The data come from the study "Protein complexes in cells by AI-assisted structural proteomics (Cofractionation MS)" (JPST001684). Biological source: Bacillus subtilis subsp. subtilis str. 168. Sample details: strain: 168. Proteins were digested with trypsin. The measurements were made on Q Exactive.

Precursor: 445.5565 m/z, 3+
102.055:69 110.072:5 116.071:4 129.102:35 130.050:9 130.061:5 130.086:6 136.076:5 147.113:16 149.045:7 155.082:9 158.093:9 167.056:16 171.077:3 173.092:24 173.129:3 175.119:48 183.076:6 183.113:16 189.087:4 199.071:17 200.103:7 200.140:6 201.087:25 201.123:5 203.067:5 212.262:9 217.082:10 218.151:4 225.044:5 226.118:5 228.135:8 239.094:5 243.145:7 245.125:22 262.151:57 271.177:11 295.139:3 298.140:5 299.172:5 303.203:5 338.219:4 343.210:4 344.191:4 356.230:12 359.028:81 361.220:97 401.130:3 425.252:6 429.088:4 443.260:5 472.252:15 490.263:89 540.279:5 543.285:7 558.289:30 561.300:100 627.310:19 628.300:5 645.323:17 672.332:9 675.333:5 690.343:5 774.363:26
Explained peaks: {"y1 +R": 175.119, "y2 +S": 262.151, "y3 +V": 361.220, "y4 +E": 490.263, "y5 +A": 561.300, "y6 +E": 690.343, "b2 +KN": 243.145, "b3 +I": 356.230, "b4 +S": 443.260, "b5 +D": 558.289, "b6 +S": 645.323, "b7 +E": 774.363, "y1-NH3": 158.093, "y2-NH3": 245.125, "y3-H2O": 343.210, "y3-NH3": 344.191, "y4-H2O": 472.252, "y5-H2O": 543.285, "y6-H2O": 672.332, "b2-NH3": 226.118, "b3-H2O": 338.219, "b4-H2O": 425.252, "b5-H2O": 540.279, "b6-H2O": 627.310, "b6-NH3": 628.300, "int(EA-CO)": 173.092, "int(IS-CO)": 173.129, "int(EA-H2O)": 183.076, "int(IS-H2O)": 183.113, "int(SE-CO)": 189.087, "int(SE-H2O)": 199.071, "int(NI-CO)": 200.140, "int(EA)": 201.087, "int(IS)": 201.123, "int(SD)": 203.067, "int(SE)": 217.082, "int(NI)": 228.135, "Imm-E": 102.055}
Top hit: KNISDSEAEVSR - firm, 99%
Modifications: none
Elemental formula: C53H91N17O23
Calculated mass: 1333.6474 Da
Bonds covered: 10 of 11
Protein: Phosphoenolpyruvate-protein phosphotransferase (ptsI, P08838)
Residues: 31-42
Species: Bacillus subtilis
Observed mass: 1333.648 Da
Residues the ladder does not order: K1-N2